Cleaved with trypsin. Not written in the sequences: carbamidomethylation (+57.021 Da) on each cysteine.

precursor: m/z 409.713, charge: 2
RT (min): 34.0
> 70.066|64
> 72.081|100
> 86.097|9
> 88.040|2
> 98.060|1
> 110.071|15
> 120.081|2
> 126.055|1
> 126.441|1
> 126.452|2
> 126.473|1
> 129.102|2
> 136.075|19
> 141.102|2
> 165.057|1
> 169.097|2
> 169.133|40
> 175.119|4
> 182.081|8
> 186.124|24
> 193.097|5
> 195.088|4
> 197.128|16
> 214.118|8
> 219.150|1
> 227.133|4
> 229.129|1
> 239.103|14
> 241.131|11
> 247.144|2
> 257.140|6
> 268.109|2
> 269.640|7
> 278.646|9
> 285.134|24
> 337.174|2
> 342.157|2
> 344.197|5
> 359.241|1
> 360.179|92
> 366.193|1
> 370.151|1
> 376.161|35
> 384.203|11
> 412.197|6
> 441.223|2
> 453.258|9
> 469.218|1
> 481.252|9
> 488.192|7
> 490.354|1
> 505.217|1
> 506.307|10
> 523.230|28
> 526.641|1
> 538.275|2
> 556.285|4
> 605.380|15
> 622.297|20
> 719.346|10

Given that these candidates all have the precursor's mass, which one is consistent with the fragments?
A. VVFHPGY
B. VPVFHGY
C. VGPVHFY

Option: B; peptide: VPVFHGY.

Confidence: very strong
Fragment ions:
72.081 → imm. V
360.179 → y6^2+
70.066 → imm. P
169.133 → a2
376.161 → y3
523.230 → y4
285.134 → internal-FH
622.297 → y5
136.075 → imm. Y
197.128 → b2
110.071 → imm. H
239.103 → y2
384.203 → internal-VFH
719.346 → y6
481.252 → internal-PVFH
182.081 → y1
257.140 → internal-FH-CO
344.197 → internal-PVF
195.088 → internal-HG
441.223 → internal-VFHG
538.275 → internal-PVFHG
342.157 → internal-FHG
120.081 → imm. F
247.144 → internal-VF
505.217 → y4-H2O
219.150 → internal-VF-CO